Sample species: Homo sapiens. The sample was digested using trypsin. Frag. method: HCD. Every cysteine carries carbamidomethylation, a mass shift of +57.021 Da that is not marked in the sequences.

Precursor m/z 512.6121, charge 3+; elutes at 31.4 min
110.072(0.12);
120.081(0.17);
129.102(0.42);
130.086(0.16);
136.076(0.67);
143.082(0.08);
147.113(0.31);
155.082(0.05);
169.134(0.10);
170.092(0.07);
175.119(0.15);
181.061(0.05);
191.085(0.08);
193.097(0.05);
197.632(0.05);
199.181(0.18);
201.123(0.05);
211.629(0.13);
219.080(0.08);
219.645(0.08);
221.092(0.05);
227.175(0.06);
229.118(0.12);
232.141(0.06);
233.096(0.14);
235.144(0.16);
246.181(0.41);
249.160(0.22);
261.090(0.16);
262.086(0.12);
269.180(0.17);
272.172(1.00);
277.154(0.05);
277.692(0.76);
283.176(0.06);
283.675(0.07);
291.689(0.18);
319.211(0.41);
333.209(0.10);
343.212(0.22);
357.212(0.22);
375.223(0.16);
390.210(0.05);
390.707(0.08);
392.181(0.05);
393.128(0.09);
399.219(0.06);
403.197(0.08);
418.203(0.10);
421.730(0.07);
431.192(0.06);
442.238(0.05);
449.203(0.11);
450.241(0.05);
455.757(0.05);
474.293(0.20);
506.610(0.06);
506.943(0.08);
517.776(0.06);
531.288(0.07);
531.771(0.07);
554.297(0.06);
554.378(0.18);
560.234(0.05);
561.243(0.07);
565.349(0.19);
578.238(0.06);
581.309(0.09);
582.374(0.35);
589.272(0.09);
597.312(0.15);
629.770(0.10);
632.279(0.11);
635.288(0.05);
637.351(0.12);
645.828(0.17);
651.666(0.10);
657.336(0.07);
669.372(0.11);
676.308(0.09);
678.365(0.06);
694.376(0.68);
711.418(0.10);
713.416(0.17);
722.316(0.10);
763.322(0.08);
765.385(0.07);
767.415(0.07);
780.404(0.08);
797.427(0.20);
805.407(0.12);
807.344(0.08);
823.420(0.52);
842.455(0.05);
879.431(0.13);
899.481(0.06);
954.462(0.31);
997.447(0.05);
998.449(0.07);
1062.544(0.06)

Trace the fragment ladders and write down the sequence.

With a charge of 3+, the precursor at m/z 512.6121 amounts to 1534.814 Da as a neutral molecule.

The y ladder begins at 19.018 (water plus a proton) and is read from the C-terminus:
y1 147.113: +128.095 = K
y2 246.181: +99.068 = V
y3 375.223: +129.042 = E
y4 474.293: +99.070 = V
y5 637.351: +163.058 = Y
y6 694.376: +57.025 = G
y7 823.420: +129.044 = E
y8 954.462: +131.042 = M
Interval from the last y ion to the full peptide (MH+): 581.36 = a stretch of undetermined residues

The b ladder begins at 1.007 (a proton) and is read from the N-terminus:
b ion 582.374: +581.367 = a stretch of undetermined residues
b ion 713.416: +131.042 = M
b ion 842.455: +129.039 = E
b ion 899.481: +57.026 = G
b ion 1062.544: +163.063 = Y

These steps get as far as {581.367}MEGYVEVK, leaving the gaps open.

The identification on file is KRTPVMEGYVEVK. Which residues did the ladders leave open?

KRTPV accounts for the 581.367 gap (calc. 581.365).
Total: 1534.818 Da calculated, 1534.814 Da from the precursor.

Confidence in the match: very high, 99%
What each peak is:
129.102  y1-H2O
130.086  y1-NH3
136.076  immonium Y
147.113  y1
246.181  y2
283.176  b5-NH3^2
291.689  b5^2
357.212  b6^2
375.223  y3
392.181  int(YVE)
421.730  b7^2
449.203  int(EGYV)
450.241  b8^2
474.293  y4
506.610  prec-H2O^3
506.943  prec-NH3^3
531.771  b9^2
554.378  a5
565.349  b5-NH3
581.309  b10^2
582.374  b5
637.351  y5
645.828  b11^2
694.376  y6
713.416  b6
805.407  y7-H2O
823.420  y7
842.455  b7
899.481  b8
954.462  y8
1062.544  b9